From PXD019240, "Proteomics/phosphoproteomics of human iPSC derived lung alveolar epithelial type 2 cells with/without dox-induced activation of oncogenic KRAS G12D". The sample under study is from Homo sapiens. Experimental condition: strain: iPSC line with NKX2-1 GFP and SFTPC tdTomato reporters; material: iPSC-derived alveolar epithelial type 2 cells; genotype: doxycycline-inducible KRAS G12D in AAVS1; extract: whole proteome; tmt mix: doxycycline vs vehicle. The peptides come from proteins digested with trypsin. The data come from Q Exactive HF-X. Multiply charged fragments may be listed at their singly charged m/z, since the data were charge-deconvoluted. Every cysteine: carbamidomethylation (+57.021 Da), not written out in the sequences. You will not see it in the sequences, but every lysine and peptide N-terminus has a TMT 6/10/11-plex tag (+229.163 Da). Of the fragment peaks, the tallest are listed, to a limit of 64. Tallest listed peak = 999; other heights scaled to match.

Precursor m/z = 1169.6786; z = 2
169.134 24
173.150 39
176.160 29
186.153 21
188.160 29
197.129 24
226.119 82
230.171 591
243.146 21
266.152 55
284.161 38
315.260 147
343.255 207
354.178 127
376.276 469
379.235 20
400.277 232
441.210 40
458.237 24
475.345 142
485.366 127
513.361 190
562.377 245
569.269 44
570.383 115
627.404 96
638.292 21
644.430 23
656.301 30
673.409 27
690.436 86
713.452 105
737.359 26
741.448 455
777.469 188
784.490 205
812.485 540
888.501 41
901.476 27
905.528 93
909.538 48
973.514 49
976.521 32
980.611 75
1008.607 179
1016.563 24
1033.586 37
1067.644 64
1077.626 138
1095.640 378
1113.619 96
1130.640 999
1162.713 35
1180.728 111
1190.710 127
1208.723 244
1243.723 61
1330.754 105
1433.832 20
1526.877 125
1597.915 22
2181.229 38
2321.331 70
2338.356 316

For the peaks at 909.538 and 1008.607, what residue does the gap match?
Gap of 99.069 observed, consistent with residue mass 99.068 for valine (V).

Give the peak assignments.
376.276 (y1 +K), 475.345 (y2 +V), 562.377 (y3 +S), 690.436 (y4 +Q), 777.469 (y5 +S), 905.528 (y6 +Q), 1033.586 (y7 +Q), 1130.640 (y8 +P), 1243.723 (y9 +I), 1330.754 (y10 +S), 1526.877 (y12 +PV), 1597.915 (y13 +A), 343.255 (b1 +L), 400.277 (b2 +G), 513.361 (b3 +L), 570.383 (b4 +G), 627.404 (b5 +G), 741.448 (b6 +N), 812.485 (b7 +A), 909.538 (b8 +P), 1008.607 (b9 +V), 1095.640 (b10 +S), 1208.723 (b11 +I), 1433.832 (b13 +PQ), 673.409 (y4-17), 888.501 (y6-17), 1016.563 (y7-17), 1113.619 (y8-17), 1077.626 (b10-18), 1190.710 (b11-18), 315.260 (a1), 485.366 (a3), 713.452 (a6), 784.490 (a7), 980.611 (a9), 1067.644 (a10), 1180.728 (a11), 2338.356 (precursor), 169.134 (int(PV-28)), 197.129 (int(PV)), 226.119 (int(PQ)), 266.152 (int(PVS-18)), 284.161 (int(PVS)), 354.178 (int(PQQ)), 441.210 (int(PQQS)), 569.269 (int(PQQSQ)), 656.301 (int(PQQSQS)), 230.171 (tag ion)

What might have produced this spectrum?
LGLGGNAPVSIPQQSQSVK (near certain)

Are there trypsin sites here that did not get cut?
None present.

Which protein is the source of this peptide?
Activity-dependent neuroprotector homeobox protein (ADNP, Q9H2P0), residues 349 to 367.

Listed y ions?
y1, y2, y3, y4, y5, y6, y7, y8, y9, y10, y12 and y13.

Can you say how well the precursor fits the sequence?
We calculate m/z 1169.6784, so the error is +0.2 ppm.